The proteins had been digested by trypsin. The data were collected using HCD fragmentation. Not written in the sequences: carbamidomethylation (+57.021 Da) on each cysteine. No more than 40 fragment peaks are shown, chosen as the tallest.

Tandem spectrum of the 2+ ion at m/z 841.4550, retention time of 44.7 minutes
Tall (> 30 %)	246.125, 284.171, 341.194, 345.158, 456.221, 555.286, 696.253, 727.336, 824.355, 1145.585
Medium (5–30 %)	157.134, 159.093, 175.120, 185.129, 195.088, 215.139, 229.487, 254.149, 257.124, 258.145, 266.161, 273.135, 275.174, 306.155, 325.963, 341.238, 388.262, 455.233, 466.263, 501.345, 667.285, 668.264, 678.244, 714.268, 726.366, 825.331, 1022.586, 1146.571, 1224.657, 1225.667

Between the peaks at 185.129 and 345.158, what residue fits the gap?
The peaks are 160.029 apart, matching cysteine (C) with carbamidomethylation with residue mass 160.031.

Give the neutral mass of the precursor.
Neutral mass = 2 × (m/z − 1.00728) = 1680.895 Da.

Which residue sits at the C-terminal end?
It is lysine (K).

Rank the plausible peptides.
ALCISDFNFLLIQK
Posterior probability: 99%

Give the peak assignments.
ion	m/z
a2	157.134
b2	185.129
y2-NH3	258.145
y2	275.174
b3	345.158
y3	388.262
y4	501.345
y8	1022.586
y10	1224.657
y10 isotope	1225.667

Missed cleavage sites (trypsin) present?
Count: 0.

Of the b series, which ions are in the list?
b2 and b3.

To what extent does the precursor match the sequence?
Theoretical m/z = 841.4527, thus error = +2.7 ppm.